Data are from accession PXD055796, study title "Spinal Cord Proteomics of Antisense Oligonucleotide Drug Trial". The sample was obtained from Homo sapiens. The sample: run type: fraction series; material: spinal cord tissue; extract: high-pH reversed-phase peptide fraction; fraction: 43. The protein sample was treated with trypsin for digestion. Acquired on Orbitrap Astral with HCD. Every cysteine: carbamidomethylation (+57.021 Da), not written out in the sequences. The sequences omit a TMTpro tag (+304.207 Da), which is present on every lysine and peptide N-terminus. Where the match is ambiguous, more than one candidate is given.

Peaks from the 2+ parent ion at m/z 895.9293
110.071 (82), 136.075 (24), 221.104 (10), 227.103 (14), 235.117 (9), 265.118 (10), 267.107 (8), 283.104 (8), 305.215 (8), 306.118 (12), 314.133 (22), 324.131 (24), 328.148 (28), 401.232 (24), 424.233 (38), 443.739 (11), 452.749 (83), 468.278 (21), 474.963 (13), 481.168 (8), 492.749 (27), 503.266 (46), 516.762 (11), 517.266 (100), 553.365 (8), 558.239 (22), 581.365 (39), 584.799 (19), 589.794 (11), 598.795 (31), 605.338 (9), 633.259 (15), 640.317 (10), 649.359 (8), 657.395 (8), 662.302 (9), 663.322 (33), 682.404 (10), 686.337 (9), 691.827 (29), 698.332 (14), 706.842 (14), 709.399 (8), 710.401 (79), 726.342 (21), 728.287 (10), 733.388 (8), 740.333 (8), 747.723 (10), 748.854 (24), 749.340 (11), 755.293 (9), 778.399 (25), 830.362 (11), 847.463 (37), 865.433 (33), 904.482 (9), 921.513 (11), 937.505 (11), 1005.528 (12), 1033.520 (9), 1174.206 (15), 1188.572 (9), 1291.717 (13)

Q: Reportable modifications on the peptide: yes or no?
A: No.

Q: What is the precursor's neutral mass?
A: Taking the proton mass 1.00728 off the m/z and then multiplying by 2 gives 1789.844 Da.

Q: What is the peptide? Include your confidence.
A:
  YLEHGEYEGNLY | 0.99

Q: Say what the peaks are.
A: 517.266 is b6++; 110.071 is Imm-H; 710.401 is b3+; 581.365 is b2+; 847.463 is b4+; 663.322 is b8++; 598.795 is b7++; 691.827 is b9++; 748.854 is b10++; 136.075 is Imm-Y; 324.131 is int(EHG); 468.278 is b1+; 306.118 is int(EHG-H2O); 1005.528 is a6+; 589.794 is b7-H2O++; 682.404 is a3+; 904.482 is b5+; 1033.520 is b6+; 662.302 is y11++; 305.215 is intact tag; 267.107 is int(EH); 740.333 is y6-H2O+; 553.365 is a2+

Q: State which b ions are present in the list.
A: b1, b2, b3, b4, b5, b6, b7, b8, b9 and b10.

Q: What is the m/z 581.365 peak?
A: The m/z 581.365 peak is b2+, meaning the first 2 residues (YL), charge 1+.

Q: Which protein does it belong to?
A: Protein PALS2 (PALS2, Q9NZW5), residues 404 to 415; number of other genes with the same peptide: 1.

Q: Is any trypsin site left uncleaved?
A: No site was missed.